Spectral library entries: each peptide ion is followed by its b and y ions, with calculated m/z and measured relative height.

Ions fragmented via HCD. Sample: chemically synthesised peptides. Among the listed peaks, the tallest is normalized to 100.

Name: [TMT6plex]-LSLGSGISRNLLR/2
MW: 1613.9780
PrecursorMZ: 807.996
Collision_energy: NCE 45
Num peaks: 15
175.119 100 y1
288.203 8 y2
343.254 66 b1
401.287 10 y3
430.286 64 b2
515.330 5 y4
543.370 14 b3
550.835 10 b9 2+
600.392 16 b4
607.856 8 b10 2+
664.398 7 b11 2+
687.424 16 b5
744.445 51 b6
857.529 25 b7
944.561 10 b8

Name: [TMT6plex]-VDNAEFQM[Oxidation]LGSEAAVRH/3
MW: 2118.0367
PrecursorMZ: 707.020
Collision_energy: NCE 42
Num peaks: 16
156.077 37 y1
312.178 9 y2
329.239 19 b1
411.246 5 y3
444.266 41 b2
482.283 8 y4
553.320 17 y5
558.308 54 b3
629.346 54 b4
682.363 5 y6
758.388 100 b5
769.395 8 y7
826.417 25 y8
905.457 15 b6
939.501 9 y9
1033.515 8 b7

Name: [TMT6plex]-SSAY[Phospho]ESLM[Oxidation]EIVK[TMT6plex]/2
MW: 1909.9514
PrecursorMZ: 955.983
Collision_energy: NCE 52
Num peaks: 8
317.202 79 b1
404.234 100 b2
475.271 86 b3
475.344 30 y2
588.428 4 y3
718.301 29 b4
847.344 18 b5
934.376 11 b6

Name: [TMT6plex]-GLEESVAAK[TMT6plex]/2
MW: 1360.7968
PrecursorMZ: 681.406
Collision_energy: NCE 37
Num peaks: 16
287.192 61 b1
376.276 100 y1
400.276 53 b2
447.313 74 y2
518.350 86 y3
529.318 67 b3
617.418 29 y4
658.361 62 b4
704.450 51 y5
745.393 62 b5
833.493 28 y6
844.461 46 b6
915.498 48 b7
962.536 19 y7
986.536 27 b8
1075.620 7 y8

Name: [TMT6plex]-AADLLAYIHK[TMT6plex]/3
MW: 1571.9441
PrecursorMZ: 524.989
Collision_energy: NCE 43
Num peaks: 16
257.171 62 y2 2+
301.207 7 b1
313.713 4 y3 2+
372.244 7 b2
376.276 94 y1
487.271 97 b3
513.335 88 y2
599.345 4 b9 2+
600.355 100 b4
601.361 23 y8 2+
626.419 16 y3
713.440 61 b5
784.477 57 b6
789.482 5 y4
860.519 3 y5
947.540 6 b7